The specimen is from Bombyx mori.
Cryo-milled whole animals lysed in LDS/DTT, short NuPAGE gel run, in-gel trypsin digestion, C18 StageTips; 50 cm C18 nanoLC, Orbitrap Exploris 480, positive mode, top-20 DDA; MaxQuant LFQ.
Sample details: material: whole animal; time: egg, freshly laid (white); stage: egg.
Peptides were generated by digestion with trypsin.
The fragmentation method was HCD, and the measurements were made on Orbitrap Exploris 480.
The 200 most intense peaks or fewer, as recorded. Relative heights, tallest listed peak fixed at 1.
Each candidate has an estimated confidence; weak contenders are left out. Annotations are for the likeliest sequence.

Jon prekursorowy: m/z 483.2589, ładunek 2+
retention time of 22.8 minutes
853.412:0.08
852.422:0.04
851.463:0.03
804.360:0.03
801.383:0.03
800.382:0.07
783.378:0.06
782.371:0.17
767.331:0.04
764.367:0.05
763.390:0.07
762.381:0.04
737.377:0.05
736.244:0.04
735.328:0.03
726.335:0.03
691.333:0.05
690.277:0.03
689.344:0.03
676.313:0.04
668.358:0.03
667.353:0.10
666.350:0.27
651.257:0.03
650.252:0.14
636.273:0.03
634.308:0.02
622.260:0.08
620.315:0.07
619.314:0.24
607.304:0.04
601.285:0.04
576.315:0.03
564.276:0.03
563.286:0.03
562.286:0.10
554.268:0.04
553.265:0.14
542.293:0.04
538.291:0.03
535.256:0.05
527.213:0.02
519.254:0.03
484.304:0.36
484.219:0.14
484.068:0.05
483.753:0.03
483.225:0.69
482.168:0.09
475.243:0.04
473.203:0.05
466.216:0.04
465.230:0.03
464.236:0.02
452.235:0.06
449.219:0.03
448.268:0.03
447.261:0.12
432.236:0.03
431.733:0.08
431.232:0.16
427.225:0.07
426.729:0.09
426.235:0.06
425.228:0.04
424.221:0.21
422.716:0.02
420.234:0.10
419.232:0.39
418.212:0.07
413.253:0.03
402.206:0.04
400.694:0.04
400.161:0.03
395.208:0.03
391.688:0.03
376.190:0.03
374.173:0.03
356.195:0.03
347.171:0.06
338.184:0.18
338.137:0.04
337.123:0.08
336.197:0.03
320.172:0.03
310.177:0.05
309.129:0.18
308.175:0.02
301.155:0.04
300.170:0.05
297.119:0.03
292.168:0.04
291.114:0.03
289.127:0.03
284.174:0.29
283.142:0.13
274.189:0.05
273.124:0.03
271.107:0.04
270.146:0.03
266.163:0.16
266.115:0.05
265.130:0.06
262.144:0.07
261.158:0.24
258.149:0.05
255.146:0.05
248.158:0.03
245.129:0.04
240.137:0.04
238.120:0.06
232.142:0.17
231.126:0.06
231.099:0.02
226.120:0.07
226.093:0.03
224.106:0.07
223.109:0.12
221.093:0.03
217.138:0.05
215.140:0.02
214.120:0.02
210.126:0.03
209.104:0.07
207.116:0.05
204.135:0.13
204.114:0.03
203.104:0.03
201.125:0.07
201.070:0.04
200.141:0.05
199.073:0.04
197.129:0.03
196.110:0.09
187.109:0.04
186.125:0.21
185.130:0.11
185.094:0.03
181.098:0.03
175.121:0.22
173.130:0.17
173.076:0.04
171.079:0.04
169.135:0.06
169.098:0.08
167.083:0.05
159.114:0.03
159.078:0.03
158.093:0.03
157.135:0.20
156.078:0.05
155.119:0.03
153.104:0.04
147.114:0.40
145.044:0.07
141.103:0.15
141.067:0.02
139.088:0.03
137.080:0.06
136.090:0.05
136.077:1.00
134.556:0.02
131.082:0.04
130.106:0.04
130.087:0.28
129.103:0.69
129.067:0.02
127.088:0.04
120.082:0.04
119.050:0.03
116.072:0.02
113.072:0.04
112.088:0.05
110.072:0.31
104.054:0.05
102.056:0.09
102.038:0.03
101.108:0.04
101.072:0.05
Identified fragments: 147.11 = y1 +K, 204.14 = y2 +G, 261.16 = y3 +G, 424.22 = y4 +Y, 553.27 = y5 +E, 666.35 = y6 +L, 851.46 = y7 +K(+57.02), 426.24 = y7²⁺, 300.17 = b2 +NK(+57.02), 413.25 = b3 +L, 542.29 = b4 +E, 762.38 = b6 +YG, 129.10 = y1-H2O, 130.09 = y1-NH3, 186.13 = y2-H2O, 187.11 = y2-NH3, 535.26 = y5-H2O, 283.14 = b2-NH3, 101.11 = Imm-K, 102.06 = Imm-E, 136.08 = Imm-Y, 130.11 = y1-H2O 13C, 137.08 = Imm-Y 13C, 425.23 = y4 13C, 554.27 = y5 13C, 667.35 = y6 13C, 668.36 = y6 13C2
Peptide: NK(+57.02)LEYGGK (prob. 75%); alternatively (+57.02)-NKLEYGGK (prob. 15%)